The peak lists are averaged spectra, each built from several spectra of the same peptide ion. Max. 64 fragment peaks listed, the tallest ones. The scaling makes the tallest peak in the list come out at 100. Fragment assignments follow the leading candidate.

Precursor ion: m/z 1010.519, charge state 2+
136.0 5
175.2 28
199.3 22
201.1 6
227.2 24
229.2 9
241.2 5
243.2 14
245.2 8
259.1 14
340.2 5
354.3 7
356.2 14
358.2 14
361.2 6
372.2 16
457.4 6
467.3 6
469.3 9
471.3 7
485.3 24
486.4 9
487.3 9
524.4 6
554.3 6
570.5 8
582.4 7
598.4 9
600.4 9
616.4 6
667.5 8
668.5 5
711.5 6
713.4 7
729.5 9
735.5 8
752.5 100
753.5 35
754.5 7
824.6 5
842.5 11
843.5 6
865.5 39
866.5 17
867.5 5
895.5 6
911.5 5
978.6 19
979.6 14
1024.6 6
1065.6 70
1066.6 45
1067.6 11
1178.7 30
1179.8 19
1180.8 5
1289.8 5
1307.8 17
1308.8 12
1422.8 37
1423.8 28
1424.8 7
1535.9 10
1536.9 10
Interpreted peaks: 175.2 y(1), 199.3 a(2), 227.2 b(2), 356.2 b(3), 361.2 y(3), 457.4 a(4), 467.3 b(4)-H2O, 485.3 b(4), 486.4 b(4) M+1, 524.4 y(4), 570.5 a(5), 598.4 b(5), 713.4 b(6), 735.5 y(6)-NH3, 752.5 y(6), 753.5 y(6) M+1, 842.5 b(7), 843.5 b(7) M+1, 865.5 y(7), 866.5 y(7) M+1, 978.6 y(8), 979.6 y(8) M+1, 1024.6 b(9)-H2O, 1065.6 y(9), 1066.6 y(9) M+1, 1178.7 y(10), 1179.8 y(10) M+1, 1289.8 y(11)-H2O, 1307.8 y(11), 1308.8 y(11) M+1, 1422.8 y(12), 1423.8 y(12) M+1, 1535.9 y(13), 1536.9 y(13) M+1
Rank 1: LLEEIDEISLLPMYADR (confidence 99%)

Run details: Source organism: Zea mays. Fragmentation by HCD. Low-resolution MS/MS; allow 0.5 m/z on fragment masses.